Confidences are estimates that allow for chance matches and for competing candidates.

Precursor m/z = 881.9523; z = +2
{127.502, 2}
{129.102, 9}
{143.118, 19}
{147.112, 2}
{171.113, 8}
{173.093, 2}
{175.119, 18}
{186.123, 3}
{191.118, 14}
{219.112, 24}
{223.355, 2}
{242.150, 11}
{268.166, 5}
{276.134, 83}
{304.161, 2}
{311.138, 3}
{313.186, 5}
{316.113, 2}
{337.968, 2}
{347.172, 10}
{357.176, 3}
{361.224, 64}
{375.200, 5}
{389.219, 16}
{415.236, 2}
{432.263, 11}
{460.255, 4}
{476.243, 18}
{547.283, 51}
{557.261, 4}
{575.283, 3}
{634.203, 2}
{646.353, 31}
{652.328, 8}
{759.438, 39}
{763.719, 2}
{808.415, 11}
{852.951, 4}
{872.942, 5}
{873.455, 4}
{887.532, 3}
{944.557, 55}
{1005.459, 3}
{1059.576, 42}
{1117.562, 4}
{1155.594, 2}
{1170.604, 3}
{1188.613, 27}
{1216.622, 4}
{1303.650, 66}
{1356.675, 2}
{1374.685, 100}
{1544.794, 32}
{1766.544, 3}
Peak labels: internal-GI-CO at 143.118 | internal-GI at 171.113 | internal-AT at 173.093 | y1+ at 175.119 | internal-GK at 186.123 | a2+ at 191.118 | b2+ at 219.112 | internal-AGI at 242.150 | b3+ at 276.134 | y2+ at 304.161 | internal-AGIA at 313.186 | internal-ADE at 316.113 | internal-GIAD at 357.176 | a4+ at 361.224 | y3+ at 375.200 | b4+ at 389.219 | a5+ at 432.263 | b5+ at 460.255 | y4+ at 476.243 | y5+ at 547.283 | b6+ at 575.283 | y6+ at 646.353 | y12++ at 652.328 | y7+ at 759.438 | y16++ at 808.415 | precursor-H2O++ at 872.942 | y8+ at 887.532 | y9+ at 944.557 | y10+ at 1059.576 | b11+ at 1117.562 | y11-H2O+ at 1170.604 | y11+ at 1188.613 | b12+ at 1216.622 | y12+ at 1303.650 | y13-H2O+ at 1356.675 | y13+ at 1374.685 | y15+ at 1544.794
Interpretation: FAGIADEDGKLVATAER
Probability: 99%
PTMs: none; Molecular formula: C76H123N21O27; Calculated monoisotopic mass: 1761.8897 Da; Intensity explained: 93%; Source protein: Roadblock/LAMTOR2 domain-containing protein (NVIE_016030, A0A060HKV5); Protein's organism: Nitrososphaera viennensis

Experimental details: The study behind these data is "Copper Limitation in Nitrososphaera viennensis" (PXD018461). Species sampled: Nitrososphaera viennensis EN76. The sample: strain: EN76; material: cells; treatment: copper limitation (TETA chelator); time: 13 days; extract: TRIzol protein extract. For digestion, trypsin was used. These spectra were measured on Q Exactive Plus. Fragment m/z values are singly charged equivalents where a charge could be assigned, and as recorded otherwise.